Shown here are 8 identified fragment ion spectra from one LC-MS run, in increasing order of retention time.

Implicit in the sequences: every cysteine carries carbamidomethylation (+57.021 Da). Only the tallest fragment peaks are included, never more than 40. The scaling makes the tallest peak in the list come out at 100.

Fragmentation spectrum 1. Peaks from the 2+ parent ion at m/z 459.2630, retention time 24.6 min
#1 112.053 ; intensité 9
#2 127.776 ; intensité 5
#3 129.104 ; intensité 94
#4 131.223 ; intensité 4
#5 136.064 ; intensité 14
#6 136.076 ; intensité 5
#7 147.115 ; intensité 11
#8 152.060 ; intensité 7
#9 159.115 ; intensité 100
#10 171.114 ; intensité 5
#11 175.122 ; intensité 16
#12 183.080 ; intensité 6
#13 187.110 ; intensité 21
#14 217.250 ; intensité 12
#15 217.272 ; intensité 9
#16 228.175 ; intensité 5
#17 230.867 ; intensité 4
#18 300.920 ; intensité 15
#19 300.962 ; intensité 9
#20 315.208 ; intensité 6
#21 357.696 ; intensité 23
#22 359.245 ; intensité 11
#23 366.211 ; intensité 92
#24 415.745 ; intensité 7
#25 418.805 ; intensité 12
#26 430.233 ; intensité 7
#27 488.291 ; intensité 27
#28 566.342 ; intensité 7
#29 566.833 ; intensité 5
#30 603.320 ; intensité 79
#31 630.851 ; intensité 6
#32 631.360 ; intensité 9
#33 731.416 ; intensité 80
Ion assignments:
175.122	y1+ +R
359.245	y3+ +AI
488.291	y4+ +E
603.320	y5+ +D
731.416	y6+ +K
366.211	y6++
415.745	y7++ +V
187.110	b2+ +SV
315.208	b3+ +K
430.233	b4+ +D
357.696	y6-NH3++
159.115	a2+
228.175	internal VK
Candidates, best first:
* SVKDEAIR: very strong
PTMs: none
Calculated monoisotopic mass: 916.4978 Da
Precursor mass error: +14.9 ppm
Share of listed intensity explained: 66%
Cleavages seen: 6 of 7
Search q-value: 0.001
Protein's organism: Brochothrix thermosphacta

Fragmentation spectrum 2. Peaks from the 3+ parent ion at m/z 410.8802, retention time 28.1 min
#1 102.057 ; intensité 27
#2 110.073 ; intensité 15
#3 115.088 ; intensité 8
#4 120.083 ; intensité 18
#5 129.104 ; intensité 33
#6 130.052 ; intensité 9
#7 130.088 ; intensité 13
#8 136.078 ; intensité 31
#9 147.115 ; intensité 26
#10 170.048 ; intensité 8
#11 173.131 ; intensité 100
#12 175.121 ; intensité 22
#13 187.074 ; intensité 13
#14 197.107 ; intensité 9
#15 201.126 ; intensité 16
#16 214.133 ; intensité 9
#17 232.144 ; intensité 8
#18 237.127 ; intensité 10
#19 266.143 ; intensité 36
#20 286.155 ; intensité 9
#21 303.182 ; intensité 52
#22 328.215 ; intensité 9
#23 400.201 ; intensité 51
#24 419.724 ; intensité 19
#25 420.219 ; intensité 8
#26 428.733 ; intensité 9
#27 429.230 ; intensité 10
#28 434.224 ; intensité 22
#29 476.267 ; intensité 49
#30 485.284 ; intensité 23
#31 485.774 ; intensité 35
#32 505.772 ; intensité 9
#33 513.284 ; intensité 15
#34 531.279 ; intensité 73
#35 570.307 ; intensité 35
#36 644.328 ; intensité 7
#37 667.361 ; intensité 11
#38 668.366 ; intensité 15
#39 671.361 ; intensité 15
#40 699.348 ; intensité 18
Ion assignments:
175.121	y1+ +R
303.182	y2+ +Q
434.224	y3+ +M
531.279	y4+ +P
266.143	y4++
286.155	b2+ +RE
400.201	b3+ +N
513.284	b4+ +L
570.307	b5+ +G
699.348	b6+ +E
671.361	a6+
102.057	immonium E
Candidates, best first:
* RENLGEPMQR via the M+1 peak: very strong
PTMs: none
Calculated monoisotopic mass: 1228.5983 Da
Share of listed intensity explained: 41%
Cleavages seen: 8 of 9
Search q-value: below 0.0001

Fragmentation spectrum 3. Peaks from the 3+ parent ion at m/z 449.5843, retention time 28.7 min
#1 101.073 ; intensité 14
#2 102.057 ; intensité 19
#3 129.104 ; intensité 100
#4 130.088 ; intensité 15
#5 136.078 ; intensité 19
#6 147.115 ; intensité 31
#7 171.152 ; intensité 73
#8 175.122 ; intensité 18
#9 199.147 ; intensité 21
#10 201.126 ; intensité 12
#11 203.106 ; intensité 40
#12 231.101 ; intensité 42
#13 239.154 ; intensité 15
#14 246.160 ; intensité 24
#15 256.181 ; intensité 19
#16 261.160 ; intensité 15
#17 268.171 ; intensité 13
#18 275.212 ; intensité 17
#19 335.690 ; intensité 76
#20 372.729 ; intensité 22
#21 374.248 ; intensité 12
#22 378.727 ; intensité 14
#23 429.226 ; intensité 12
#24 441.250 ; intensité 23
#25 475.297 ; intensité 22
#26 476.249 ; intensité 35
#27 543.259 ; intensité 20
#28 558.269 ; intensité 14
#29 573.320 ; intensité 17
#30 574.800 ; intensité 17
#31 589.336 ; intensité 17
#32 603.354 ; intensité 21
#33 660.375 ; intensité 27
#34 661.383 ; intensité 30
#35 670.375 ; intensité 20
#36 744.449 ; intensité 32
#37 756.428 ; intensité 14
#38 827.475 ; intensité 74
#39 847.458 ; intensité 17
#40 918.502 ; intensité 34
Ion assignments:
147.115	y1+ +K
275.212	y2+ +K
847.458	y8+
918.502	y9+ +A
574.800	y11++ +TE
199.147	b2+ +VV
129.104	y1-H2O+
130.088	y1-NH3+
171.152	a2+
102.057	immonium E
Candidates, best first:
* VVTEAGDTALDKK: strong
PTMs: none
Calculated monoisotopic mass: 1345.7089 Da
Precursor mass error: +16.4 ppm
Share of listed intensity explained: 32%
Cleavages seen: 5 of 12
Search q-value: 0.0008
Protein's organism: Brochothrix thermosphacta

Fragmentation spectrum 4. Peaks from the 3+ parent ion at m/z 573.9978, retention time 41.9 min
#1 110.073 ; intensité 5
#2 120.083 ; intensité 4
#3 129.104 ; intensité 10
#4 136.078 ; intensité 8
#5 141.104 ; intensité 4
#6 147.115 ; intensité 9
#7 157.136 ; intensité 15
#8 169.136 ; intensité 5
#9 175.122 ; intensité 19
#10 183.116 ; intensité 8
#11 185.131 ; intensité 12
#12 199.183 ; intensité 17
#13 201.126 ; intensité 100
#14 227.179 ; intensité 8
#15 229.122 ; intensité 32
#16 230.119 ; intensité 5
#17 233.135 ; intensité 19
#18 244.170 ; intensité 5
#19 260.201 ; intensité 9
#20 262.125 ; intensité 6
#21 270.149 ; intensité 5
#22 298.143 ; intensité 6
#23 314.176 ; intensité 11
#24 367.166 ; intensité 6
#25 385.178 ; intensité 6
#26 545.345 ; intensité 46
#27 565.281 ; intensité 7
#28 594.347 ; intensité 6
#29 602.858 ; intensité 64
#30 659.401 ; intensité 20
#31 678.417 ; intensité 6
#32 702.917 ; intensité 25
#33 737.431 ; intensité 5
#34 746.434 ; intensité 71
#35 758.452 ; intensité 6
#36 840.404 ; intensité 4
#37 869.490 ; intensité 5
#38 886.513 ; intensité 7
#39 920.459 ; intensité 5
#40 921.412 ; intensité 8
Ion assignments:
175.122	y1+ +R
678.417	y6+
545.345	y10++
602.858	y11++ +N(+0.98)
659.401	y12++ +I
702.917	y13++ +S
746.434	y14++ +S
229.122	b2+ +DL
594.347	y11-NH3++
737.431	y14-H2O++
298.143	b3-H2O+
385.178	b4-H2O+
201.126	a2+
110.073	immonium H
Candidates, best first:
* DLSSIN(+0.98)GVVRPGIVHR: strong
PTMs: deamidation on N6
Calculated monoisotopic mass: 1718.9428 Da
Precursor mass error: +16.7 ppm
Share of listed intensity explained: 67%
Cleavages seen: 7 of 15
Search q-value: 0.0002
Protein's organism: Brochothrix thermosphacta

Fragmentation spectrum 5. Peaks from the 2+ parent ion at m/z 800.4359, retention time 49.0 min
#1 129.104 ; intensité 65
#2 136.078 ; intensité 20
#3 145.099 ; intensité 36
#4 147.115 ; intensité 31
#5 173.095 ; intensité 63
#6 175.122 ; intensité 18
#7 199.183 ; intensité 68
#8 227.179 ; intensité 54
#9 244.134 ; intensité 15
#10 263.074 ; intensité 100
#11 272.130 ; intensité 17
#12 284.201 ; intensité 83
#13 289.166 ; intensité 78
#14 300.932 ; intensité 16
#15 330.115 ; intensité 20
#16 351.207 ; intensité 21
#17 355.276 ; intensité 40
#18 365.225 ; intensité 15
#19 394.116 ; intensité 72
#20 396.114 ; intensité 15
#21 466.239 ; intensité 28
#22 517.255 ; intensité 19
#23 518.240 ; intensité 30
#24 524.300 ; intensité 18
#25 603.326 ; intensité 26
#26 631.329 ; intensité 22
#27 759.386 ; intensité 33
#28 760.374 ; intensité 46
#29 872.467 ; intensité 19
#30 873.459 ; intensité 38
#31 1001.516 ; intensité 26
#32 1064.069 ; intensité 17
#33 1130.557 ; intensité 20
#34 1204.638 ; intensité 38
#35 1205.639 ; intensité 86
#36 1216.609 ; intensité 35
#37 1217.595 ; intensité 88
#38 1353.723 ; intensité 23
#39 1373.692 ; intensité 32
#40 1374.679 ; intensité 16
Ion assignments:
175.122	y1+ +R
289.166	y2+ +N
518.240	y4+ +NN(+0.98)
631.329	y5+ +I
760.374	y6+ +E
873.459	y7+ +I
1001.516	y8+ +Q
1130.557	y9+ +E
1217.595	y10+ +S
1373.692	y12+ +GV
227.179	b2+ +LL
284.201	b3+ +G
199.183	a2+
244.134	internal GVS
Candidates, best first:
* LLGVSEQIEINN(+0.98)NR: strong
PTMs: deamidation on N12
Calculated monoisotopic mass: 1598.8264 Da
Precursor mass error: +19.3 ppm
Share of listed intensity explained: 41%
Cleavages seen: 11 of 13
Protein's organism: Brochothrix thermosphacta

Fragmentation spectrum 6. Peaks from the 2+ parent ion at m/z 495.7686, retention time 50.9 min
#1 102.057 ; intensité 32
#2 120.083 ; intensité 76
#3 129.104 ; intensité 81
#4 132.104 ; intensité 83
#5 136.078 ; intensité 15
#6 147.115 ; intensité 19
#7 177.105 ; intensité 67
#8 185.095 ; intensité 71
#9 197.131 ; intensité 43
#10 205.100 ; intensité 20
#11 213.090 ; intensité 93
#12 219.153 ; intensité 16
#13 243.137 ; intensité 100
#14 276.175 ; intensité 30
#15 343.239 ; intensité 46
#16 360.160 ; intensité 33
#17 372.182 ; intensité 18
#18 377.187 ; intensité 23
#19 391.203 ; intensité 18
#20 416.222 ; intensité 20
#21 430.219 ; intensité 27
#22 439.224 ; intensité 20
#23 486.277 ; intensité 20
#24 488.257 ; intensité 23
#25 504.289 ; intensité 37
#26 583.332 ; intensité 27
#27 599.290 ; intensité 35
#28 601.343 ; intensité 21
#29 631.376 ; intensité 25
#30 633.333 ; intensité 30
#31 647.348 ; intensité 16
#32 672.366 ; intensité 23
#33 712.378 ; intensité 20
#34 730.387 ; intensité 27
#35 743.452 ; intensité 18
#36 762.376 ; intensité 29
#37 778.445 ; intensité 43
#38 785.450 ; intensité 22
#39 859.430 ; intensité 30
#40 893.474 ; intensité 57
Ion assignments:
132.104	y1+ +I
631.376	y5+
778.445	y6+ +F
893.474	y7+ +D
213.090	b2+ +PD
360.160	b3+ +F
488.257	b4+ +K
601.343	b5+ +L
730.387	b6+ +E
859.430	b7+ +E
430.219	b7++
243.137	y2-H2O+
372.182	y3-H2O+
583.332	b5-H2O+
712.378	b6-H2O+
185.095	a2+
276.175	internal FK
391.203	internal DFK
504.289	internal DFKL
102.057	immonium E
120.083	immonium F
Candidates, best first:
* PDFKLEEI: very strong
PTMs: none
Calculated monoisotopic mass: 989.5070 Da
Precursor mass error: +15.8 ppm
Share of listed intensity explained: 61%
Cleavages seen: 7 of 7
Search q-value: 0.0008
Protein's organism: Brochothrix thermosphacta

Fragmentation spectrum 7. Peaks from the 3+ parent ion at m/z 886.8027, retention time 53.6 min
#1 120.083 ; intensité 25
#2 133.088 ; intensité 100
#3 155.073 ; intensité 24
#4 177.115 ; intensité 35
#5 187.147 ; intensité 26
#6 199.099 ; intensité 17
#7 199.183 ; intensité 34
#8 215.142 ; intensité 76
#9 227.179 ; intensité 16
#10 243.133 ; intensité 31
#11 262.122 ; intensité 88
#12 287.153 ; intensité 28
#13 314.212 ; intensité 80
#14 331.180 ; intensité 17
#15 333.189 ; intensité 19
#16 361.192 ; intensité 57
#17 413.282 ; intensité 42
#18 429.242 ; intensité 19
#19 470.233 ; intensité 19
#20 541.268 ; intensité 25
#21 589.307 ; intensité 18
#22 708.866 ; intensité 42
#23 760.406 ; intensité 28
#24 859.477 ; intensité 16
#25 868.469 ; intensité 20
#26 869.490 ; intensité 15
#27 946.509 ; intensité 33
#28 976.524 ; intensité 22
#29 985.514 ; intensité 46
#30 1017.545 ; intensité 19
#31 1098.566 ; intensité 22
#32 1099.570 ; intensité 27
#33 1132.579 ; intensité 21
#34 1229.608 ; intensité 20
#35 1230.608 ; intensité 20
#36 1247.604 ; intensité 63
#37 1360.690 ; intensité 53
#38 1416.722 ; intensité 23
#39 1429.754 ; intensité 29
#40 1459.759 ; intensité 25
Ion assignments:
976.524	y9+
1429.754	y13+
985.514	y18++
1099.570	y20++ +EV
262.122	b2+ +FN
361.192	b3+ +V
589.307	b5+ +VE
470.233	internal PDEK
541.268	internal PDEKA
120.083	immonium F
Candidates, best first:
* FNVVEVPDEKAPENLSAAEMIQVK via the M+1 peak: strong
PTMs: none
Calculated monoisotopic mass: 2656.3418 Da
Share of listed intensity explained: 27%
Cleavages seen: 7 of 23
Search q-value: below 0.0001
Protein's organism: Brochothrix thermosphacta

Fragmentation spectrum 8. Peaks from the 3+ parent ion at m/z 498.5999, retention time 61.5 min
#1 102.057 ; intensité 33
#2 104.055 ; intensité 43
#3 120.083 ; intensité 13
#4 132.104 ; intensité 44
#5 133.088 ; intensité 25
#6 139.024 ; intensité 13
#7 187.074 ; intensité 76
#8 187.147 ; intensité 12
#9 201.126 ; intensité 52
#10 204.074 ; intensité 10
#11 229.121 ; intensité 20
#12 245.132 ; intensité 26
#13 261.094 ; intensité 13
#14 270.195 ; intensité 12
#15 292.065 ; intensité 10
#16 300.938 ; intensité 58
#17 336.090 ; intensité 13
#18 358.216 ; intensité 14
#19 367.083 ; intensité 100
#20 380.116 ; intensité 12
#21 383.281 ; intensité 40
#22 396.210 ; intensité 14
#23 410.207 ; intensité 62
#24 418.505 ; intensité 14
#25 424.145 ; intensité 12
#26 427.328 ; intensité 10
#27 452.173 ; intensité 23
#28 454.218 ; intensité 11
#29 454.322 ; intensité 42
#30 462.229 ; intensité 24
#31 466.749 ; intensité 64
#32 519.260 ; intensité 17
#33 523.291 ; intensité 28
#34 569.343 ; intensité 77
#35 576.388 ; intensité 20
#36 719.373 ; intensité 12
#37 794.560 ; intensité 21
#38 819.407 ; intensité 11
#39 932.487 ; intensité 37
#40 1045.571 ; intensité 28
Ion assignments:
270.195	b2+ +RL
383.281	b3+ +L
454.322	b4+ +A
569.343	b5+ +D
819.407	b7+ +PE(+23.96)
410.207	b7++
932.487	b8+ +L
466.749	b8++
1045.571	b9+ +L
523.291	b9++
187.074	y2-H2O+
245.132	internal LM
261.094	internal ME
102.057	immonium E
104.055	immonium M
Candidates, best first:
* RLLADPELLLMEG plus an aluminium ion in place of three protons (+23.958 Da), site not determined: strong

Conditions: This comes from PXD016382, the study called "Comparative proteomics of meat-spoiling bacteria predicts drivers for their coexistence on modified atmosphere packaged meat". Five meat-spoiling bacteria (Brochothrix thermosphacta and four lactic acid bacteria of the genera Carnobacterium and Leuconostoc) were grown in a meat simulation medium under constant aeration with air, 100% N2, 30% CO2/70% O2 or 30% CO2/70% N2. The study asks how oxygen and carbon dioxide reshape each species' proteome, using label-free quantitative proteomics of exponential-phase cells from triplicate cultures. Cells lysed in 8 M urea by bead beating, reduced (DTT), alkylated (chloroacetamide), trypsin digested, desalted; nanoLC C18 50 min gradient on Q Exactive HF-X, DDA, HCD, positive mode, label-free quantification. Recorded for this sample: material: bacterial cells; medium: meat simulation medium; time: exponential growth phase. Proteins were subjected to digestion with trypsin. These are HCD spectra acquired on Q Exactive HF-X.